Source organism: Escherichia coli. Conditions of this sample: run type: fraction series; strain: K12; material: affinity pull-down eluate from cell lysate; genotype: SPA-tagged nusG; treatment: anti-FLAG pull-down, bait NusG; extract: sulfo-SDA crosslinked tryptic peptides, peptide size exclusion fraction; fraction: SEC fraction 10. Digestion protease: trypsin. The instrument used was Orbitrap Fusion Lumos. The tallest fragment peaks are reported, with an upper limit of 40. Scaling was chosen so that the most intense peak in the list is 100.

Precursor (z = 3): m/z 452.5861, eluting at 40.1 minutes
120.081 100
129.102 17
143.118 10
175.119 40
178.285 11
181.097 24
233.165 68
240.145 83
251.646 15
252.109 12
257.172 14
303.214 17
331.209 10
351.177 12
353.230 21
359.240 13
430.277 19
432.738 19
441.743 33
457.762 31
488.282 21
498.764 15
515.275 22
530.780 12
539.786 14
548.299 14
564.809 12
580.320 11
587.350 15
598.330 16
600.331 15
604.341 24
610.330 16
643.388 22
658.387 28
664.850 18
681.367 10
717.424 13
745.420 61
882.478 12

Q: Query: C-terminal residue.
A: That is arginine (R).

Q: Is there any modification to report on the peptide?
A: The answer is no.

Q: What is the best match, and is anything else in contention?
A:
1) FIVNHSAVEALR, almost certain, 99%

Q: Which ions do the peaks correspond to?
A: 120.081 is imm F; 175.119 is y(1); 233.165 is a(2); 252.109 is internal NH; 351.177 is internal VNH; 359.240 is y(3); 432.738 is y(8)-18^2; 441.743 is y(8)^2; 488.282 is y(4); 498.764 is y(9)^2; 539.786 is y(10)-17^2; 548.299 is y(10)^2; 587.350 is y(5); 658.387 is y(6); 745.420 is y(7); 882.478 is y(8)